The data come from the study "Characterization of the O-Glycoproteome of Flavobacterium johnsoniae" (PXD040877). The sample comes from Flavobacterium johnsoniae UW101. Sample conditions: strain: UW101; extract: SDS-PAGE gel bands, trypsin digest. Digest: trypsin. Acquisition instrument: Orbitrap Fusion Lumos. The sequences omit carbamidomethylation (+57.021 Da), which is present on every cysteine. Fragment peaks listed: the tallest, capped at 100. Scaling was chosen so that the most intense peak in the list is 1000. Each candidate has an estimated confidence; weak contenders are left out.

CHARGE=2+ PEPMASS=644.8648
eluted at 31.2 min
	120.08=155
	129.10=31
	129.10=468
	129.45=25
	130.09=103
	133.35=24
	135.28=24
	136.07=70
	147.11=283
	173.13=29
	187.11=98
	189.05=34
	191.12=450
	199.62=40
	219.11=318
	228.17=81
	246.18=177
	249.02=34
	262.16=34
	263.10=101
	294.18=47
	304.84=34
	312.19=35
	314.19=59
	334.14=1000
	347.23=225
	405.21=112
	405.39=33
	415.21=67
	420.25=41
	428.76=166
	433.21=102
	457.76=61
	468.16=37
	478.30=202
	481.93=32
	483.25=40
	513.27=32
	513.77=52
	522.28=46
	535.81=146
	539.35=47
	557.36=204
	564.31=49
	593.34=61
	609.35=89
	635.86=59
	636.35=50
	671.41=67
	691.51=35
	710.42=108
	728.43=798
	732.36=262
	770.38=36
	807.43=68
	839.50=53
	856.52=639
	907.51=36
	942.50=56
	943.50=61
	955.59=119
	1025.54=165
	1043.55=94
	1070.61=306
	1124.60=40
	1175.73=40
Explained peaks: y1 (147.11); y2 (246.18); y3 (347.23); y5 (557.36); y6 (671.41); y7 (728.43); y8 (856.52); y8++ (428.76); y9 (955.59); y9++ (478.30); y10 (1070.61); y10++ (535.81); y11++ (609.35); b2 (219.11); b3 (334.14); b4 (433.21); b7 (732.36); b8++ (415.21); b9 (942.50); b10 (1043.55); b10++ (522.28); y1-H2O (129.10); y1-NH3 (130.09); y2-H2O (228.17); y5-H2O (539.35); y7-H2O (710.42); y8-NH3++ (420.25); b10-H2O (1025.54); b10-H2O++ (513.27); b11-H2O (1124.60); a2 (191.12); a4 (405.21); precursor-H2O++ (635.86); precursor-NH3++ (636.35); int FD (263.10); int PLT-H2O (294.18); int PLT (312.19); imm. F (120.08); b9 iso1 (943.50)
Proposed peptides:
  AFDVKGNPLTVK (0.99)
Modified residues: none | Molecular formula: C59H97N15O17 | Calculated mass: 1287.7187 Da | Precursor error: -2.8 ppm | Cleavages seen: 11 of 11 | Source protein: Peptidase family M61 domain protein (Fjoh_2360, A5FHC7) | Location: 83-94 | Organism: Flavobacterium johnsoniae | Stretches of unproven order: none